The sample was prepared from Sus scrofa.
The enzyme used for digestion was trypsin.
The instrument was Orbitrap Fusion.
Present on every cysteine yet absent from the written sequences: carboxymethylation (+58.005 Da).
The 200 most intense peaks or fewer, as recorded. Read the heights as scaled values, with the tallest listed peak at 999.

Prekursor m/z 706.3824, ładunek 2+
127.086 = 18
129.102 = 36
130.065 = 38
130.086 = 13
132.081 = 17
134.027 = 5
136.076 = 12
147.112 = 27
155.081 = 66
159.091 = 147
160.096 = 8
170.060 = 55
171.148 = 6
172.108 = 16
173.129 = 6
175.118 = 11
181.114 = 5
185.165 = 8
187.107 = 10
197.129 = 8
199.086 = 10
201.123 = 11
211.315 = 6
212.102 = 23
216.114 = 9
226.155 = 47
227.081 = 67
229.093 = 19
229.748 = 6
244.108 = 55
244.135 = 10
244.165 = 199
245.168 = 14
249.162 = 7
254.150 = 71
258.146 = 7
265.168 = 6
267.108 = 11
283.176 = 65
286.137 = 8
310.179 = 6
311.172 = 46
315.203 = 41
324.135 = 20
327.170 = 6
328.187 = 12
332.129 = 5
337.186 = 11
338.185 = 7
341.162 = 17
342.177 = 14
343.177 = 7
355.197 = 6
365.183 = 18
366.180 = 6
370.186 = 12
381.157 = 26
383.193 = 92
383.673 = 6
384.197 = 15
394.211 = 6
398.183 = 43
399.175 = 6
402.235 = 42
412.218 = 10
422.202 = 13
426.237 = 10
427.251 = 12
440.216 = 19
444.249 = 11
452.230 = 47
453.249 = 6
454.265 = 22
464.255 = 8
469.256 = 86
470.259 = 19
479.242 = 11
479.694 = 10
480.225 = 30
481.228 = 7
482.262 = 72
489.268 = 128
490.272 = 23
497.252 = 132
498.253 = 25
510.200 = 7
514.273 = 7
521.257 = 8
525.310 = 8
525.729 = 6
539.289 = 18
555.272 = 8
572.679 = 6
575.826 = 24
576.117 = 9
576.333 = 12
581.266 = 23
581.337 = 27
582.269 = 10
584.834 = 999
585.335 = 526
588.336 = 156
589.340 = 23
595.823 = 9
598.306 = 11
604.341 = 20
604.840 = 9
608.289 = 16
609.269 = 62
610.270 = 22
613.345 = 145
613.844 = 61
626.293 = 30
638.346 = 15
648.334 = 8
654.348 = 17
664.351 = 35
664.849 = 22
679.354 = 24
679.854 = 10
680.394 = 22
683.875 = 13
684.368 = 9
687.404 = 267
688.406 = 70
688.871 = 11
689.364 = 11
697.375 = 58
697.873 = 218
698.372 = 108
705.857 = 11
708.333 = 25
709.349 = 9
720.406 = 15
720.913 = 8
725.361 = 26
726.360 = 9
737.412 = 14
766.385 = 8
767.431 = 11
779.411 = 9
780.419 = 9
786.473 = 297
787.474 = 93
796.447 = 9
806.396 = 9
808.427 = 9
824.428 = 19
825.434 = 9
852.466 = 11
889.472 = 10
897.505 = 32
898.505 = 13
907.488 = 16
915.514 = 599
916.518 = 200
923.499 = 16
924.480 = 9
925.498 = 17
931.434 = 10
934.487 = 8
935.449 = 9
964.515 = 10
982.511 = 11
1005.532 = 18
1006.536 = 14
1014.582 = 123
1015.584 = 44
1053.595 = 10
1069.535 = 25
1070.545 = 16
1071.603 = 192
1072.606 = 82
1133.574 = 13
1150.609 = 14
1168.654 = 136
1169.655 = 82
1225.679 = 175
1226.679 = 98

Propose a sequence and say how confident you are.
WGPGVEVVVSSAPK - firm

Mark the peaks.
mz,ion
584.834,y12++
915.514,y9
585.335,y12++ 13C
786.473,y8
687.404,y7
697.873,prec-NH3++
916.518,y9 13C
244.165,y2
1071.603,y11
1225.679,y13
588.336,y6
159.091,imm(W)
613.345,y13++
1168.654,y12
497.252,b5
489.268,y5
1014.582,y10
698.372,prec-NH3++ 13C
1226.679,y13 13C
787.474,y8 13C
383.193,PGVE internal
469.256,a5
1072.606,y11 13C
1169.655,y12 13C
482.262,PGVEV internal
254.150,PGV internal
688.406,y7 13C
155.081,GP internal
613.844,y13++ 13C
697.375,prec-H2O++
244.108,b2
226.155,y2-H2O
311.172,GPGV internal
1015.584,y10 13C
398.183,b4
402.235,y4
315.203,y3
129.102,y1-H2O
897.505,y9-H2O
626.293,b6
147.112,y1
725.361,b7
498.253,b5 13C
575.826,y12-H2O++
490.272,y5 13C
212.102,GPG internal
589.340,y6 13C
604.341,y13-H2O++
470.259,a5 13C
824.428,b8
127.086,GP-CO internal
341.162,b3
923.499,b9
608.289,b6-H2O
384.197,PGVE internal 13C
245.168,y2 13C
130.086,y1-NH3
898.505,y9-H2O 13C
370.186,a4
328.187,VEV internal
576.333,y12-H2O++ 13C
479.242,b5-H2O
187.107,VS internal
1053.595,y11-H2O
604.840,y13-H2O++ 13C
216.114,a2
726.360,b7 13C
825.434,b8 13C
160.096,imm(W) 13C

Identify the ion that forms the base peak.
The ion y12++ accounts for m/z 584.834: the last 12 residues (PGVEVVVSSAPK), charge 2+.

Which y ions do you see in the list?
y1, y2, y3, y4, y5, y6, y7, y8, y9, y10, y11, y12 and y13.

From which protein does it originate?
Ig-like domain-containing protein (A0A4X1U028), residues 60 to 73; it is shared, with other genes numbering 3.